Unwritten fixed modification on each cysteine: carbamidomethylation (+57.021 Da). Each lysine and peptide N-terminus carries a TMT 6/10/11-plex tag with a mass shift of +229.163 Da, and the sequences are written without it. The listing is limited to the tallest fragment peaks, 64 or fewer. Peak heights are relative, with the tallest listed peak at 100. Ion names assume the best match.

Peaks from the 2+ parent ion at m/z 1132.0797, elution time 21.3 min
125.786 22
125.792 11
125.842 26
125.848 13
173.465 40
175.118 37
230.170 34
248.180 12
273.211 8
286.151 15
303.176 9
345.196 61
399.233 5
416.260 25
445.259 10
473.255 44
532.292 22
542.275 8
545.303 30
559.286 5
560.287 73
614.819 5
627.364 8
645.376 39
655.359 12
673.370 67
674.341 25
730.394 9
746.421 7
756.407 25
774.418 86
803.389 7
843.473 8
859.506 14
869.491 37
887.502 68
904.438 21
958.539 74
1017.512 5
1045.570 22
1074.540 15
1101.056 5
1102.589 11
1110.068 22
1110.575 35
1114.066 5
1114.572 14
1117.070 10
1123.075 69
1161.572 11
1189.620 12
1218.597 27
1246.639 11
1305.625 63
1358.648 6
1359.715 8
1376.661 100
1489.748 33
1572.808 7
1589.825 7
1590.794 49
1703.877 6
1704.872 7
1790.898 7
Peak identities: 175.118 y1 +R; 303.176 y2 +Q; 416.260 y3 +I; 545.303 y4 +E; 674.341 y5 +E; 803.389 y6 +E; 904.438 y7 +T; 1017.512 y8 +L; 1074.540 y9 +G; 1161.572 y10 +S; 1218.597 y11 +G; 1305.625 y12 +S; 1376.661 y13 +A; 1489.748 y14 +I; 1590.794 y15 +T; 1703.877 y16 +I; 1790.898 y17 +S; 345.196 b1 +D; 473.255 b2 +Q; 560.287 b3 +S; 673.370 b4 +I; 774.418 b5 +T; 887.502 b6 +I; 958.539 b7 +A; 1045.570 b8 +S; 1102.589 b9 +G; 1189.620 b10 +S; 1246.639 b11 +G; 1589.825 b14 +LTE; 286.151 y2-NH3; 399.233 y3-NH3; 1358.648 y13-H2O; 542.275 b3-H2O; 655.359 b4-H2O; 756.407 b5-H2O; 869.491 b6-H2O; 445.259 a2; 532.292 a3; 645.376 a4; 746.421 a5; 859.506 a6; 1123.075 precursor-H2O^2; 230.170 cleaved tag; 1704.872 y16+i
Candidate: DQSITIASGSGLTEEEIQR
Posterior probability: 0.99
PTMs: only the fixed ones
Elemental formula: C91[13C]4H160N25[15N]O37
Calculated monoisotopic mass: 2262.1542 Da
Intensity explained: 83%
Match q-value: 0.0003
Source protein: Iron-sulfur cluster biogenesis chaperone, mitochondrial (CTHT_0033740, G0S5V3)
Location: 530-548
Taxon: Chaetomium thermophilum
Stretches of unproven order: none

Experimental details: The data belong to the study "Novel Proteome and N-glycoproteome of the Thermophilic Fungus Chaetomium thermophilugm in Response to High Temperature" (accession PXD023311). Source species: Thermochaetoides thermophila. The sample: strain: CGMCC 3.17990; material: mycelium; medium: CCM medium; time: 3 days growth; temperature: 30, 50 and 55 °C mixed in one TMT set; fraction: 4. Digestion enzyme: trypsin. Setup: Q Exactive Plus, HCD.